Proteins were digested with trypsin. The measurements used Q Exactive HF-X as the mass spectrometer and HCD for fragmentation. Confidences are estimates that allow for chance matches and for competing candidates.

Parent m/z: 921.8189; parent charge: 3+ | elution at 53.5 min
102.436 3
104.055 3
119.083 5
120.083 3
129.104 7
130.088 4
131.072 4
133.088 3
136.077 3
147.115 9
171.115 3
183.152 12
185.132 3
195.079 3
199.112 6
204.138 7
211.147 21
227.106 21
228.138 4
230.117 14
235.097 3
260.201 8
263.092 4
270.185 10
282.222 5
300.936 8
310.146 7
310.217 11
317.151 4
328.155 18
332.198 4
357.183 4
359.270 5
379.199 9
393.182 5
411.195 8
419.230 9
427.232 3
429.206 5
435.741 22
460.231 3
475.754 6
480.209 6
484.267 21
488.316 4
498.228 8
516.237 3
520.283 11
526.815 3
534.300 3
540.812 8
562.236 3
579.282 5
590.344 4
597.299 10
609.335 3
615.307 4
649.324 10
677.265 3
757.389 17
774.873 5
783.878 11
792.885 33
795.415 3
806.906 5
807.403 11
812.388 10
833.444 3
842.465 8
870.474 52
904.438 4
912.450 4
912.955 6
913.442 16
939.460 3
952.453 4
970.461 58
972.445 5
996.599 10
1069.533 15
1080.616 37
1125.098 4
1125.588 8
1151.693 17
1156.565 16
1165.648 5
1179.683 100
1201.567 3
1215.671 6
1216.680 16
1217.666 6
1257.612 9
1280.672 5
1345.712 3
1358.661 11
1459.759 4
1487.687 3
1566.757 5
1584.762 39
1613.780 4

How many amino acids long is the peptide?
26 residues.

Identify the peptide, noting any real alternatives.
RGAINMNLPLVPETTSVGTYETSQGK
P(correct): 99%

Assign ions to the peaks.
104.055 -> immonium M, 129.104 -> y1-H2O, 130.088 -> y1-NH3, 136.077 -> immonium Y, 147.115 -> y1, 183.152 -> int LP-CO, 185.132 -> int AI, 199.112 -> int PE-CO, 204.138 -> y2, 211.147 -> int LP, 227.106 -> int PE, 228.138 -> int IN, 310.146 -> int PET-H2O, 310.217 -> int PLV, 317.151 -> int TSQ, 328.155 -> int PET, 332.198 -> y3, 379.199 -> b7++, 419.230 -> y4, 427.232 -> b8-NH3++, 429.206 -> int PETT, 435.741 -> b8++, 475.754 -> b9-NH3++, 484.267 -> b9++, 516.237 -> int PETTS, 520.283 -> y5, 540.812 -> b10++, 590.344 -> b11++, 615.307 -> int PETTSV, 649.324 -> y6, 757.389 -> b7, 783.878 -> y15-H2O++, 792.885 -> y15++, 812.388 -> y7, 870.474 -> b8, 913.442 -> y8, 952.453 -> y9-H2O, 970.461 -> y9, 1069.533 -> y10, 1080.616 -> b10, 1151.693 -> a11, 1156.565 -> y11, 1179.683 -> b11, 1257.612 -> y12, 1358.661 -> y13, 1566.757 -> y15-H2O, 1584.762 -> y15

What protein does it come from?
DUF1934 domain-containing protein (CNY62_06810, A0A291KFY6, Brochothrix thermosphacta), residues 102 to 127 (not unique: other genes encoding it, 1).

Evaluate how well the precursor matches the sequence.
The computed m/z is 921.8042; the error is therefore +15.9 ppm.

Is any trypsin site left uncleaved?
1, namely after R1.

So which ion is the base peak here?
The peak at m/z 1179.683 is b11: the first 11 residues (RGAINMNLPLV), charge 1+.